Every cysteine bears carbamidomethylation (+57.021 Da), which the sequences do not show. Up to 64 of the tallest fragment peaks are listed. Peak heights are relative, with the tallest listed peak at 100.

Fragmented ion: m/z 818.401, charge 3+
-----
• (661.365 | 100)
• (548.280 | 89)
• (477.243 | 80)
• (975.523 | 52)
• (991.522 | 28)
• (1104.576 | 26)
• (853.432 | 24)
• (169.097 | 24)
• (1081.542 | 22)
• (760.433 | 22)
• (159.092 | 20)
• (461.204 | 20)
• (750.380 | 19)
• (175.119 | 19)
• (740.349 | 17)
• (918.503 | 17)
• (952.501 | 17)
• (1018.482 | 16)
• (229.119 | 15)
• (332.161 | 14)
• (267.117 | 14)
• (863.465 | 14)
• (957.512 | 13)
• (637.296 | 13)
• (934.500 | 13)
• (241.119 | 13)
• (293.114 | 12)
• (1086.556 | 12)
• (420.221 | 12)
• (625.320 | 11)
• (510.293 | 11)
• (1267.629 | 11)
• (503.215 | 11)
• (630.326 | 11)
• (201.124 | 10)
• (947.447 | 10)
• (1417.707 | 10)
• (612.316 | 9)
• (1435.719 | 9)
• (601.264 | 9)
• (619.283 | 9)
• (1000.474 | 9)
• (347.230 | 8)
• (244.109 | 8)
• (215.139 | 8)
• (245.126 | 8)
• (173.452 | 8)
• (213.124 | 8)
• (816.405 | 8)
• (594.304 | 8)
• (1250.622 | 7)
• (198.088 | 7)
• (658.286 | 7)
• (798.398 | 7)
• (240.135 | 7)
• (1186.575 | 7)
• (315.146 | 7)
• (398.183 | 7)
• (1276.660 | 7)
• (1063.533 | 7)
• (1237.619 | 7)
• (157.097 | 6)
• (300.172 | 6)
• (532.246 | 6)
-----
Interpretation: WGATTLWMAPAYEGTGVIAGSASR 0.98
Formula: C110H165N29O33S; Calculated mass: 2452.1845 Da; Share of listed intensity explained: 67%; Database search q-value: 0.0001; Taxon: Fusobacterium nucleatum; Residues whose order the peaks leave open: W1-G2, T4-L6, P10-A11, T15-G16, S21-S23
Explained peaks: 157.097 [internal-GV]; 159.092 [immonium W]; 169.097 [internal-AP]; 175.119 [y1]; 215.139 [internal-TL]; 240.135 [internal-APA]; 244.109 [b2]; 245.126 [y2-NH3]; 293.114 [internal-YE]; 300.172 [internal-LW]; 315.146 [b3]; 332.161 [internal-PAY]; 398.183 [b4-H2O]; 420.221 [y4]; 461.204 [internal-PAYE]; 477.243 [y5]; 548.280 [y6]; 612.316 [b6-H2O]; 630.326 [b6]; 661.365 [y7]; 760.433 [y8]; 798.398 [b7-H2O]; 816.405 [b7]; 918.503 [y10]; 947.447 [b8]; 957.512 [y11-H2O]; 975.523 [y11]; 1000.474 [b9-H2O]; 1018.482 [b9]; 1086.556 [y12-H2O]; 1104.576 [y12]; 1186.575 [b11]; 1267.629 [y13]; 1417.707 [y15-H2O]; 1435.719 [y15]

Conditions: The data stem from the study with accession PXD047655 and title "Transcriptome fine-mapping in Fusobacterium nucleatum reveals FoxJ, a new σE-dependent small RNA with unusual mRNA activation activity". The sample was prepared from Fusobacterium nucleatum subsp. nucleatum ATCC 23726. Experimental condition: strain: ATCC 23726; material: cells; genome: NZ_CP028109.1. Protease used: trypsin. Instrument: Orbitrap Fusion, HCD.